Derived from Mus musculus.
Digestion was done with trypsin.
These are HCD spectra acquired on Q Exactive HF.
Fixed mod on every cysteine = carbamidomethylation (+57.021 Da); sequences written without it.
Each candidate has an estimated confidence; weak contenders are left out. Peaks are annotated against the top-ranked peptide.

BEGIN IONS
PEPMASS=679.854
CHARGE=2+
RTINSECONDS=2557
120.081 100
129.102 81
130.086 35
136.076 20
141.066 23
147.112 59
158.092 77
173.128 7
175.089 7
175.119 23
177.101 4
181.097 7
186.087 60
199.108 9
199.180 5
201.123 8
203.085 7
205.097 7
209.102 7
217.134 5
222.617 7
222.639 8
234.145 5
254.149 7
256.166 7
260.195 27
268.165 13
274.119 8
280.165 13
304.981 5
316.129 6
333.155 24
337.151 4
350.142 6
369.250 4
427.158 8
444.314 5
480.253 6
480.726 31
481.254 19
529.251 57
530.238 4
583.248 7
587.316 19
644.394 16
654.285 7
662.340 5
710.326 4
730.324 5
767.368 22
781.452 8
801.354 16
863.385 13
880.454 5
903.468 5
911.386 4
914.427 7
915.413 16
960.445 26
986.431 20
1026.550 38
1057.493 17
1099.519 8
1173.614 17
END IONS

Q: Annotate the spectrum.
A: 147.11 y1 +K, 260.20 y2 +L, 444.31 y4 +AL, 644.39 y6 +AE, 781.45 y7 +H, 1026.55 y10 +GST, 1173.61 y11 +F, 587.32 y11++, 186.09 b2 +NA, 333.16 b3 +F, 986.43 b10, 1099.52 b11 +L, 129.10 y1-H2O, 130.09 y1-NH3, 316.13 b3-NH3, 158.09 a2, 177.10 int(FG-CO), 205.10 int(FG), 209.10 int(HA), 120.08 imm. F

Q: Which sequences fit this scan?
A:
- NAFGSTHAEALLK	confident, 99%

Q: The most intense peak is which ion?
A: m/z 120.081 = imm. F; the immonium ion of phenylalanine.

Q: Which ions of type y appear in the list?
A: y1, y2, y4, y6, y7, y10 and y11.

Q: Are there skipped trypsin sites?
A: None were missed.

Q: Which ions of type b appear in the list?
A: b2, b3, b10 and b11.